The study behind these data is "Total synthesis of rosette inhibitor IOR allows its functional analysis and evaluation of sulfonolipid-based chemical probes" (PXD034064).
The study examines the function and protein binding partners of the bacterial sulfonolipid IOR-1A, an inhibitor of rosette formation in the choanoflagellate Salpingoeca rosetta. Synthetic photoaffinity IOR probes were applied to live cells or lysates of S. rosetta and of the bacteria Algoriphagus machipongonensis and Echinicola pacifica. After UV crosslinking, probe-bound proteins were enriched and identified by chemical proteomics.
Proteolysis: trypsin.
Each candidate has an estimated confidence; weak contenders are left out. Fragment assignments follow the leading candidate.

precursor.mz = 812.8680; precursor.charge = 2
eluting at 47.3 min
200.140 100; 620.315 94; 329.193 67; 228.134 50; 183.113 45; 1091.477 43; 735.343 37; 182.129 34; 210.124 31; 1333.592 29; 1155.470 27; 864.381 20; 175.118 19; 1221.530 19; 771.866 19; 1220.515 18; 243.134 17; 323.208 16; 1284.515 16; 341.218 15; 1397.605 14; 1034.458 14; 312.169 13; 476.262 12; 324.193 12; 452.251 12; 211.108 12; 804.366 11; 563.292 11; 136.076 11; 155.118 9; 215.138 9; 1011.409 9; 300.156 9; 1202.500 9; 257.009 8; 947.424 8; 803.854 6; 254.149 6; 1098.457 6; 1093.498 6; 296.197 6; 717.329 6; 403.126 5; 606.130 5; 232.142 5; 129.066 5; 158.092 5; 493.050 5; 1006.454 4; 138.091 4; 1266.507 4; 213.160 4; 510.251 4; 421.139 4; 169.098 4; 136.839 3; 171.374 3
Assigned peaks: 158.092: y1-NH3, 175.118: y1, 200.140: a2, 210.124: b2-H2O, 211.108: b2-NH3, 213.160: int VL, 215.138: int LE-CO, 228.134: b2, 232.142: y2, 243.134: int LE, 300.156: int LEG, 312.169: y3-NH3, 323.208: b3-H2O, 324.193: b3-NH3, 329.193: y3, 341.218: b3, 421.139: int EGSM(ox), 452.251: b4-H2O, 476.262: y4, 510.251: b5-NH3, 563.292: y5, 620.315: y6, 717.329: y7-H2O, 735.343: y7, 803.854: precursor-H2O(2+), 864.381: y8, 947.424: y9-CH4SO, 1011.409: y9, 1034.458: y10-CH4SO, 1091.477: y11-CH4SO, 1098.457: y10, 1155.470: y11, 1220.515: y12-CH4SO, 1266.507: y12-H2O, 1284.515: y12, 1397.605: y13
Ranked matches:
1. QVLEGSM(ox)EN(deam)GSFPGR: high, 99%
Molecular formula: C67H105N19O26S | Mass error: +1.0 ppm | Explained intensity: 75% | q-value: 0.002